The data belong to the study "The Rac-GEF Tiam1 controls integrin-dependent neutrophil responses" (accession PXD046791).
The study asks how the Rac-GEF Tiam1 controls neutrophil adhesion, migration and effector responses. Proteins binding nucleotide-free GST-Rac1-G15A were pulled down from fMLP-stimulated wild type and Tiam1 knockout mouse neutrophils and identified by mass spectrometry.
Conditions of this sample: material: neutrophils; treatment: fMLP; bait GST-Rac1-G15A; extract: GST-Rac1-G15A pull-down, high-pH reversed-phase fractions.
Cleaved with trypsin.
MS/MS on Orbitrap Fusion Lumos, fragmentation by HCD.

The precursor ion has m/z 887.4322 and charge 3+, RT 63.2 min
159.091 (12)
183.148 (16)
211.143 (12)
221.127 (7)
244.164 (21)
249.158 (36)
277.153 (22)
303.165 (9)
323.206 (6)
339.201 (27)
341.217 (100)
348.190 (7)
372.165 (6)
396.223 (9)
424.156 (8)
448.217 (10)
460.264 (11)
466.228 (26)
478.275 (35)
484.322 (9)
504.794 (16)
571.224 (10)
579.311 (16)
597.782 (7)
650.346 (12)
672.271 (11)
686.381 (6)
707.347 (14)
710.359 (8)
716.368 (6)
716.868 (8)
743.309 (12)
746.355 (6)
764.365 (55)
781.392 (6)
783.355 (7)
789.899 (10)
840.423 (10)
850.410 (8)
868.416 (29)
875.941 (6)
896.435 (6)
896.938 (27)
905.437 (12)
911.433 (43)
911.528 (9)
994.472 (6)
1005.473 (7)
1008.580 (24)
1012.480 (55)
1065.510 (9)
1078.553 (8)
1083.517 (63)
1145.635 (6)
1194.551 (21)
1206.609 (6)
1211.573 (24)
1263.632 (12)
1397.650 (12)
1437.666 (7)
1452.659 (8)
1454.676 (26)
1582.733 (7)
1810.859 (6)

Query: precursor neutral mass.
The calculation (m/z − 1.00728) × 3 returns 2659.275 Da.

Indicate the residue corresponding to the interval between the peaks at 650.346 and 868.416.
Gap 218.070: tryptophan (W) with dioxidation, residue mass 218.069.

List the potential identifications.
SSKYIAW(diox)PLQGWQATFGGGDHPPK - 0.90

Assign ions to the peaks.
y3 = 341.217; y11 = 1083.517; y8 = 764.365; y10 = 1012.480; y9 = 911.433; internal YI-CO = 249.158; y4 = 478.275; b7 = 868.416; internal PLQ = 339.201; y17++ = 896.938; y14 = 1454.676; b4 = 466.228; y12 = 1211.573; internal YI = 277.153; y12-NH3 = 1194.551; y2 = 244.164; internal PL-CO = 183.148; b5 = 579.311; y7 = 707.347; b6 = 650.346; b11 = 1263.632; imm(W) = 159.091; internal PL = 211.143; y13 = 1397.650; y4-H2O = 460.264; b4-H2O = 448.217; a7 = 840.423; internal PLQG = 396.223; y11-H2O = 1065.510; b3 = 303.165; b7-H2O = 850.410; internal PLQGWQ = 710.359; b9 = 1078.553; internal YIA = 348.190; y15 = 1582.733; y15-NH3++ = 783.355; y12-NH3++ = 597.782; b10 = 1206.609; y10-H2O = 994.472; y3-H2O = 323.206; internal QGW = 372.165; y8-H2O = 746.355

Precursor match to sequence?
Against the calculated m/z of 887.4346, the error is -2.7 ppm.

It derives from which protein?
Glutathione S-transferase class-mu 26 kDa isozyme (P08515, Schistosoma japonicum), residues 195 to 218.